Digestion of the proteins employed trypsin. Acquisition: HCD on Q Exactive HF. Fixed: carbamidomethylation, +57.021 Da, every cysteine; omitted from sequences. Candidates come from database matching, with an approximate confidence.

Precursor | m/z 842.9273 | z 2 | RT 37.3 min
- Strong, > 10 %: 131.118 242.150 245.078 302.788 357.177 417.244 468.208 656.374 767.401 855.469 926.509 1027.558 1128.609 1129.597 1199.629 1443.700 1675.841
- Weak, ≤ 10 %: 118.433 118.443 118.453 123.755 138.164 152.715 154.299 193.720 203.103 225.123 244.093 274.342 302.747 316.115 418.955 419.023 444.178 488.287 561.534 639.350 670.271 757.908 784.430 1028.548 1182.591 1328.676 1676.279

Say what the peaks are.
203.103 [int TT] | 225.123 [b2-NH3] | 242.150 [b2] | 244.093 [int QD] | 245.078 [int DE] | 316.115 [int DEA] | 357.177 [b3] | 417.244 [y4] | 468.208 [b4-H2O] | 488.287 [y5] | 639.350 [y7-NH3] | 656.374 [y7] | 767.401 [y8-NH3] | 784.430 [y8] | 855.469 [y9] | 926.509 [y10] | 1027.558 [y11] | 1128.609 [y12] | 1182.591 [y13-NH3] | 1199.629 [y13] | 1328.676 [y14] | 1443.700 [y15]

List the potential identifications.
#1 LQDEATTAAQPAANGVK - confident

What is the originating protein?
Novel acetylcholine receptor chaperone (BEST:CK00246, Q8T0T9), residues 142 to 158.

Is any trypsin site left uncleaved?
Zero missed sites.

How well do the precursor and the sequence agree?
The error is -1.6 ppm relative to the theoretical m/z of 842.9287.